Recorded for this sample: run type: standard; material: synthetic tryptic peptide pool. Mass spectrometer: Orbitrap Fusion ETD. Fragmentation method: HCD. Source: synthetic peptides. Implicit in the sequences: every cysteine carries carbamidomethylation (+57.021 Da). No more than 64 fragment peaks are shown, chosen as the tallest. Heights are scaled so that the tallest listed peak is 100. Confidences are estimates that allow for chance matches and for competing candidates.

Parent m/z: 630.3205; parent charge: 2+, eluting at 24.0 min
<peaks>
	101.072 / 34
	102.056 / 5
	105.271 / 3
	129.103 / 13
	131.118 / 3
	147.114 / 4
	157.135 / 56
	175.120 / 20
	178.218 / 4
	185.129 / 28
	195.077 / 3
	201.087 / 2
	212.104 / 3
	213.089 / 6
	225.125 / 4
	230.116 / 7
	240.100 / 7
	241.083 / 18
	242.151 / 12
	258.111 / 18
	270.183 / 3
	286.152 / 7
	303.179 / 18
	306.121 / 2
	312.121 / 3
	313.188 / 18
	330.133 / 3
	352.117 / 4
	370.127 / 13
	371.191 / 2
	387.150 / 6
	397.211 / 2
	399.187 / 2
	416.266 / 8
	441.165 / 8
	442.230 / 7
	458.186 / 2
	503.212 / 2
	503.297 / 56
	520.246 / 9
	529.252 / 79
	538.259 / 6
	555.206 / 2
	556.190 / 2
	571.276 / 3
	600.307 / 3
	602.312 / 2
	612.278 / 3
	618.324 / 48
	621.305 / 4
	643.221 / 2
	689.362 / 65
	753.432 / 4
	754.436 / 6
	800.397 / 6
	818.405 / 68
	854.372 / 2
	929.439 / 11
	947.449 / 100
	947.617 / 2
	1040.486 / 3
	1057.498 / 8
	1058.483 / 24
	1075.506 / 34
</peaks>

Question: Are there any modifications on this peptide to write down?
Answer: No, none.

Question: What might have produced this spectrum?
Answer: ALQEEADSIQR
Match confidence: confident, 99%

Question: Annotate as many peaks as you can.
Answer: immonium Q at 101.072 | immonium E at 102.056 | a2 at 157.135 | y1 at 175.120 | b2 at 185.129 | internal EA at 201.087 | internal QE-CO at 230.116 | internal QE-H2O at 240.100 | internal LQ at 242.151 | internal QE at 258.111 | y2-NH3 at 286.152 | y2 at 303.179 | internal EEA-H2O at 312.121 | b3 at 313.188 | internal EEA at 330.133 | internal LQE at 371.191 | internal QEE at 387.150 | y3 at 416.266 | b4 at 442.230 | internal QEEA at 458.186 | y4 at 503.297 | y9-H2O^2 at 529.252 | y9^2 at 538.259 | b5 at 571.276 | y5 at 618.324 | y6 at 689.362 | y7-H2O at 800.397 | y7 at 818.405 | y8-H2O at 929.439 | y8 at 947.449 | y9-H2O at 1057.498 | y9-NH3 at 1058.483 | y9 at 1075.506

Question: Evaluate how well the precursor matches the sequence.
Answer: Calc. m/z 630.3149, error +8.8 ppm.

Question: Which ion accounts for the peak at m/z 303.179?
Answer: The peak at m/z 303.179 is the ion y2, which here means the last 2 residues (QR), charge 1+.

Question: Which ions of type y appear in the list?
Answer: y1, y2, y3, y4, y5, y6, y7, y8 and y9.